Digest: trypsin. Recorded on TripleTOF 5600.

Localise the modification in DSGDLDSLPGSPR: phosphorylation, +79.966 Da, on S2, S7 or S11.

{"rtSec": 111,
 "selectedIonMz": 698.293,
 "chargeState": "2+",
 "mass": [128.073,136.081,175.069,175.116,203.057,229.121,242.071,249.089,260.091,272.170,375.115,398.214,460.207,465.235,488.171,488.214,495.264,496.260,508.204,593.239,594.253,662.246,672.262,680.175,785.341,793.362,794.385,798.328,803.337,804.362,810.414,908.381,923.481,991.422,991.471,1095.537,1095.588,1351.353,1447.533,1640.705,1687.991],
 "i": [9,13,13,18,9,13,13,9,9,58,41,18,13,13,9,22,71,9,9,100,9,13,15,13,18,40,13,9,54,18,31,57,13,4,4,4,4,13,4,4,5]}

With the modification at S11, the peptide reads DSGDLDSLPGS[+79.9663]PR. It is S11, and not S7, that fits y(5) at 593.239 and b(8) at 803.337. Compatible with y(5) at 593.239, b(8) at 803.337 and y(8) at 908.381: S11. Not compatible: S2.

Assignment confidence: 99%
Annotation: y(1) 175.116, y(2) 272.170, y(5) 593.239, y(7) 793.362, y(8) 908.381, b(3) 260.091, b(4) 375.115, b(8) 803.337, y(4)-H3PO4 398.214, y(5)-H3PO4 495.264, y(8)-H3PO4 810.414, y(9)-H3PO4 923.481, y(11)-H3PO4 1095.537, b(3)-H2O 242.071, b(8)-H2O 785.341, a(2) 175.069